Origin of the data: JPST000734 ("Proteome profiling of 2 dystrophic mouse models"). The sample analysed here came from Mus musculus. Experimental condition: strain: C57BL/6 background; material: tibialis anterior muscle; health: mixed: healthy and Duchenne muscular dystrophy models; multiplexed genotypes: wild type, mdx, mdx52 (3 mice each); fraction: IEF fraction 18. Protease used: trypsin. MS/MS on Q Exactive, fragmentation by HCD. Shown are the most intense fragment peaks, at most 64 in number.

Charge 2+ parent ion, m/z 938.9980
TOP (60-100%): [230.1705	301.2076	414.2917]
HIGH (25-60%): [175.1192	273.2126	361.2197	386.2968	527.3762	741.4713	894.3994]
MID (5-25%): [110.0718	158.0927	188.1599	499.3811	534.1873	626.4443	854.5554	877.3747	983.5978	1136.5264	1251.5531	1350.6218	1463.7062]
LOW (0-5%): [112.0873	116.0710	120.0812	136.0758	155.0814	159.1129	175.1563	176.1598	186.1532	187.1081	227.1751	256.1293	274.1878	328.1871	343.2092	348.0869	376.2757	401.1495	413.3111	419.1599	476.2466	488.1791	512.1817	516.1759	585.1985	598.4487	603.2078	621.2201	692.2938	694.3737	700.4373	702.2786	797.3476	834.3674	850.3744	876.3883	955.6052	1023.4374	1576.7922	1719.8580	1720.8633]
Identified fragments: 175.1192: y1 +R, 274.1878: y2 +V, 361.2197: y3 +S, 476.2466: y4 +D, 797.3476: y7 +GTM[Dioxidation], 894.3994: y8 +P, 1023.4374: y9 +E, 1136.5264: y10 +L, 1251.5531: y11 +D, 1350.6218: y12 +V, 1463.7062: y13 +L, 1576.7922: y14 +I, 301.2076: b1 +[TMT6plex]-A, 414.2917: b2 +I, 527.3762: b3 +L, 626.4443: b4 +V, 741.4713: b5 +D, 854.5554: b6 +L, 983.5978: b7 +E, 158.0927: y1-NH3, 343.2092: y3-H2O, 876.3883: y8-H2O, 877.3747: y8-NH3, 273.2126: a1, 386.2968: a2, 499.3811: a3, 598.4487: a4, 955.6052: a7, 155.0814: PG internal, 159.1129: SV-CO internal, 187.1081: SV internal, 227.1751: IL internal, 256.1293: PGT internal, 328.1871: LVD internal, 419.1599: PGTM[Dioxidation] internal, 534.1873: PGTM[Dioxidation]D internal, 621.2201: PGTM[Dioxidation]DS internal, 112.0873: R-NH3 immonium, 230.1705: cleaved tag
Matches:
  [TMT6plex]-AILVDLEPGTM[Dioxidation]DSVR (confidence 85%)
Mods: a TMT 6/10/11-plex tag on the N-terminus and dioxidation on M11
Molecular formula: C77[13C]4H138N19[15N]O28S
Calculated monoisotopic mass: 1875.9815 Da
Share of listed intensity explained: 89%
Backbone bonds with an ion: 12 of 14
Stretches of unproven order: G9-M11